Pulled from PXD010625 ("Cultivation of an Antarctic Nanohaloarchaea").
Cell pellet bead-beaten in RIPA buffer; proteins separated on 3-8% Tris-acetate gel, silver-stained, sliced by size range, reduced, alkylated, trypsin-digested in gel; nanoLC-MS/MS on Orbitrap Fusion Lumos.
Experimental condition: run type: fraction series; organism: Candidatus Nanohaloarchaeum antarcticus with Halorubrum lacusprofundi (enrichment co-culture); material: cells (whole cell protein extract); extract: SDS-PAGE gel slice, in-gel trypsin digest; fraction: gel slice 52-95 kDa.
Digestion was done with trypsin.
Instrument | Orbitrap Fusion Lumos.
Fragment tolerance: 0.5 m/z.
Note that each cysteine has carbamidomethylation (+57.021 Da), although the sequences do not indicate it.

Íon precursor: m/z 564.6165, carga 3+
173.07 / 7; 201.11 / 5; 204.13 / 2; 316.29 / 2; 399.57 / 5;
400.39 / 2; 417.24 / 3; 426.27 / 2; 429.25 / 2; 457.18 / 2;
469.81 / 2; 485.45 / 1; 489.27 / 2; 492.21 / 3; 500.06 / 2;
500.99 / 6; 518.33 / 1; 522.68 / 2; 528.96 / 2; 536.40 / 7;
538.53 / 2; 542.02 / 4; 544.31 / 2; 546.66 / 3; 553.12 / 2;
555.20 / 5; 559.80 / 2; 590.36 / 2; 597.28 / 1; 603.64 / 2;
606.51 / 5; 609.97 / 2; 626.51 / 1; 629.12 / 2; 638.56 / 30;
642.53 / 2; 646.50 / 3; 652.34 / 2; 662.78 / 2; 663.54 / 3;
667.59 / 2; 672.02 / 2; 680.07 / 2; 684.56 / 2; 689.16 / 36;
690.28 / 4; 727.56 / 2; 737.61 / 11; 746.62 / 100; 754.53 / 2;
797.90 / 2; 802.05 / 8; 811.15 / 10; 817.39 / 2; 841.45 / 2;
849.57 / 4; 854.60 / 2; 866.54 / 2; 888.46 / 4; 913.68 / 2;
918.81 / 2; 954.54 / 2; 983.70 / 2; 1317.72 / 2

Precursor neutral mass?
1690.828 Da, the result of (m/z minus 1.00728) times 3.

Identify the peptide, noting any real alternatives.
AEDTFGASDRSPAVLR
ID confidence: secure, 99%

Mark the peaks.
173.07 [a2], 201.11 [b2], 417.24 [b4], 500.99 [y9++], 638.56 [y12++], 642.53 [y6], 689.16 [y13++], 737.61 [y14-H2O++], 746.62 [y14++], 802.05 [y15-H2O++], 811.15 [y15++]

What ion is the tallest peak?
m/z 746.62 corresponds to y14++, i.e. the last 14 residues (DTFGASDRSPAVLR), charge 2+.

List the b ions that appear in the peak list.
b2 and b4.

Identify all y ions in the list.
y6, y9, y12, y13, y14 and y15.